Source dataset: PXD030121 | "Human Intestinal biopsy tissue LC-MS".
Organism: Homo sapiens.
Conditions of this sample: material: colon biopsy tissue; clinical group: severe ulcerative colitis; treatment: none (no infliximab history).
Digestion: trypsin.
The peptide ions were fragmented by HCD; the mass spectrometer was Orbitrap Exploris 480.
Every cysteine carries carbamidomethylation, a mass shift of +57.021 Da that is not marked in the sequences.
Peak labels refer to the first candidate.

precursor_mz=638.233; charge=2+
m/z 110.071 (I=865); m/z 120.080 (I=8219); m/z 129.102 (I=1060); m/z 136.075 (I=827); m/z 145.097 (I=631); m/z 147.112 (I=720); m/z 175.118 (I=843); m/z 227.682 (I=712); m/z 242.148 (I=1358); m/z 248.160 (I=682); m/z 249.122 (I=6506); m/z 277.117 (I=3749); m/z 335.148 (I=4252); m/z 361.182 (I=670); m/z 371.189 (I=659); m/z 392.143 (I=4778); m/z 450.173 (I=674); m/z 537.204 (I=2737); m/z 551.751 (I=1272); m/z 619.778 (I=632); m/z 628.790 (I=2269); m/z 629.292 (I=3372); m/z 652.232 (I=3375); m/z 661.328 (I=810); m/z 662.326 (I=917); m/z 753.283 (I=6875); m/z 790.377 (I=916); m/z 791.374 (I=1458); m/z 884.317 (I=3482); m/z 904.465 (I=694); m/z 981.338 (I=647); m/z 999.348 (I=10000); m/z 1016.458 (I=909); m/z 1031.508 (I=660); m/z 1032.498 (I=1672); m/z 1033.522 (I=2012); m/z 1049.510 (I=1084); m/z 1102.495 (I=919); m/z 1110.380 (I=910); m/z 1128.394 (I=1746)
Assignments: 175.118: y1, 335.148: y2, 450.173: y3, 537.204: y4, 652.232: y5, 753.283: y6, 884.317: y7, 999.348: y8, 1128.394: y9, 277.117: b2, 392.143: b3, 981.338: y8-H2O, 1110.380: y9-H2O, 249.122: a2, 120.080: immonium F
Hits:
1. FEDMTDSDCR - 0.99
Mods: only the fixed ones
Monoisotopic mass: 1274.4544 Da
Intensity explained: 68%
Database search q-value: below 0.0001
Protein match: Interleukin-18 (IL18, Q14116)
Protein positions: 66-75
Observed mass: 1274.451 Da
Peptide ends: one end was not made by the enzyme